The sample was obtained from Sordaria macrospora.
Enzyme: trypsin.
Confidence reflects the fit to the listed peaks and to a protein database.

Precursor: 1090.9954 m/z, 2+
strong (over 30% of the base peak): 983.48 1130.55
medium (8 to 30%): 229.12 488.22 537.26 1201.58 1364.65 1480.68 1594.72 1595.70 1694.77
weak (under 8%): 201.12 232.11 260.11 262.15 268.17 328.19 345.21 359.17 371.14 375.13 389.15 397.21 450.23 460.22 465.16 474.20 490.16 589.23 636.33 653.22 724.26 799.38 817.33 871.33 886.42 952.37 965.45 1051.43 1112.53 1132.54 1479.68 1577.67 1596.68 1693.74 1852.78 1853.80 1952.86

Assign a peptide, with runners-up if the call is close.
- VEVC[Carbamidomethyl]VDDYAFPSYVSSTSR (99%)

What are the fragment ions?
262.15 y2 | 450.23 y4 | 537.26 y5 | 636.33 y6 | 799.38 y7 | 886.42 y8 | 983.48 y9 | 1130.55 y10 | 1201.58 y11 | 1364.65 y12 | 1479.68 y13 | 1594.72 y14 | 1693.74 y15 | 1853.80 y16 | 1952.86 y17 | 229.12 b2 | 328.19 b3 | 488.22 b4 | 817.33 b7 | 1051.43 b9 | 965.45 y9-H2O | 1112.53 y10-H2O | 1577.67 y14-NH3 | 201.12 a2 | 460.22 a4 | 232.11 internal VC[Carbamidomethyl]-CO | 260.11 internal VC[Carbamidomethyl] | 359.17 internal VC[Carbamidomethyl]V | 371.14 internal EVC[Carbamidomethyl]-H2O | 375.13 internal C[Carbamidomethyl]VD | 389.15 internal EVC[Carbamidomethyl] | 465.16 internal DDYA | 474.20 internal VC[Carbamidomethyl]VD | 490.16 internal C[Carbamidomethyl]VDD

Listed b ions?
b2, b3, b4, b7 and b9.

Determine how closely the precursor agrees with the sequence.
Calculated m/z: 1090.9939; error: +1.4 ppm.